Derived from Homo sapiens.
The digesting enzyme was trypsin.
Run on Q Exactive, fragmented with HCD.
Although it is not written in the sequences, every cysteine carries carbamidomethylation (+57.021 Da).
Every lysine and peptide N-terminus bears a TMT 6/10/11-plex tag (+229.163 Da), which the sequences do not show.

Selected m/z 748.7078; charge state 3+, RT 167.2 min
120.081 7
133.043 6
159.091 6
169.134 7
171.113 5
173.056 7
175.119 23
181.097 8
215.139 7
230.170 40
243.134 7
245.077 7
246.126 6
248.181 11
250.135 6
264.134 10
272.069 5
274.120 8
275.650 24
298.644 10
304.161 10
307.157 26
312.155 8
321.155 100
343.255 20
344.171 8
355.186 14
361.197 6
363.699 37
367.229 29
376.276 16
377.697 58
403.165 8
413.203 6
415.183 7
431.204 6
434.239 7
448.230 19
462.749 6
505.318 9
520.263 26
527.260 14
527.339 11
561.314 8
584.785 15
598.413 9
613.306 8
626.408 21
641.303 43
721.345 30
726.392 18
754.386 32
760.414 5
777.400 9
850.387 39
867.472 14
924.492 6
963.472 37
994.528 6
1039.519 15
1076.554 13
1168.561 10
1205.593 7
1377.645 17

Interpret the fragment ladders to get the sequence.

The precursor has m/z 748.7078 and charge 3+, which gives a neutral mass of 2243.102 Da.

From the C-terminus, the y series, with water plus one proton (19.018) as its origin:
y1 175.119: +156.101 = R
y2 361.197: +186.078 = W
y3 448.230: +87.033 = S
y4 561.314: +113.084 = L/I
y5 721.345: +160.031 = C(+57.02)
y6 850.387: +129.042 = E
y7 963.472: +113.085 = L/I
y8 1076.554: +113.082 = L/I
y9 1205.593: +129.039 = E
y11 1377.645: +172.052 = a gap that fits D + G (order open)
MH+ - last y ion: 866.46 = unidentified residues

Stepping through the b ions from the N-terminus, beginning from a proton (1.007):
b1 367.229: +366.222 = H with the terminal +229.16
b2 527.260: +160.031 = C(+57.02)
b3 641.303: +114.043 = N
b4 754.386: +113.083 = L/I
b5 867.472: +113.086 = L/I
b6 924.492: +57.020 = G
b7 1039.519: +115.027 = D
b8 1168.561: +129.042 = E

HCNLLGDELLECLSWR is the matched peptide, and its calculated mass is 2243.103 Da. The mass differences alone cannot distinguish L from I.

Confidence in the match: 99%
Peak identities:
y1 +R: 175.119
y2 +W: 361.197
y3 +S: 448.230
y4 +L: 561.314
y5 +C: 721.345
y6 +E: 850.387
y7 +L: 963.472
y8 +L: 1076.554
y9 +E: 1205.593
y11 +GD: 1377.645
b1 +H: 367.229
b2 +C: 527.260
b2++: 264.134
b3 +N: 641.303
b3++: 321.155
b4 +L: 754.386
b4++: 377.697
b5 +L: 867.472
b5++: 434.239
b6 +G: 924.492
b6++: 462.749
b7 +D: 1039.519
b7++: 520.263
b8 +E: 1168.561
b8++: 584.785
y2-NH3: 344.171
y3-NH3: 431.204
a3: 613.306
a4: 726.392
internal-LG: 171.113
internal-GD: 173.056
internal-EL-CO: 215.139
internal-EL: 243.134
internal-DE: 245.077
internal-CL-CO: 246.126
internal-CL: 274.120
internal-LEC: 403.165
internal-LGDE: 415.183
C(cam) immonium: 133.043
W immonium: 159.091
whole tag: 230.170